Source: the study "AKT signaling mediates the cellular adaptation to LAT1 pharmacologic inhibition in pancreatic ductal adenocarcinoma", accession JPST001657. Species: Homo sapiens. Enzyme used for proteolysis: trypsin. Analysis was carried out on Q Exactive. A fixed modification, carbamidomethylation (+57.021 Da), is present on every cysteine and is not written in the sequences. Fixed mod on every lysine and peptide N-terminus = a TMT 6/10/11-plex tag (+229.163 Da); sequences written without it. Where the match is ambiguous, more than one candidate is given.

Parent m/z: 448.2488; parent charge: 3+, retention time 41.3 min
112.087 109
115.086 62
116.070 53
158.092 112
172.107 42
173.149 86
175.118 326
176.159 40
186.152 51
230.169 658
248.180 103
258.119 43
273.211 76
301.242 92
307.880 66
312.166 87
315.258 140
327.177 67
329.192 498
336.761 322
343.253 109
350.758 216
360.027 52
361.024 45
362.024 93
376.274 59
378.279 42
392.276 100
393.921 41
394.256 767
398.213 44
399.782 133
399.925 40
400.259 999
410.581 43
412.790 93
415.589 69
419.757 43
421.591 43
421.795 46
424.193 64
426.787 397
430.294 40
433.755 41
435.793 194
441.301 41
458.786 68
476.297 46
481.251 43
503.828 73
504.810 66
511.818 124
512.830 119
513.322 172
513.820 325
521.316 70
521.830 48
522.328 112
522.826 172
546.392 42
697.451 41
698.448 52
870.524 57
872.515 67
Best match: LKM[Oxidation]S[Phospho]PGR, 0.99
Chemical formula: C49[13C]8H102N13[15N]2O17PS; Theoretical neutral mass: 1341.7246 Da; Precursor mass error: +0.0 ppm; Share of listed intensity explained: 28%; Bonds covered: 4 of 6; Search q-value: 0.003; Protein match: Transcription factor 20 (TCF20, Q9UGU0); Residues: 1016-1022
Peak annotations: 230.169 -> whole tag | 329.192 -> y3 | 175.118 -> y1 | 350.758 -> b2 2+ | 315.258 -> a1 | 158.092 -> y1-NH3 | 343.253 -> b1 | 112.087 -> R-NH3 immonium | 312.166 -> y3-NH3 | 415.589 -> prec-H3PO4 3+ | 458.786 -> b4-H3PO4 2+ | 398.213 -> y4-H3PO4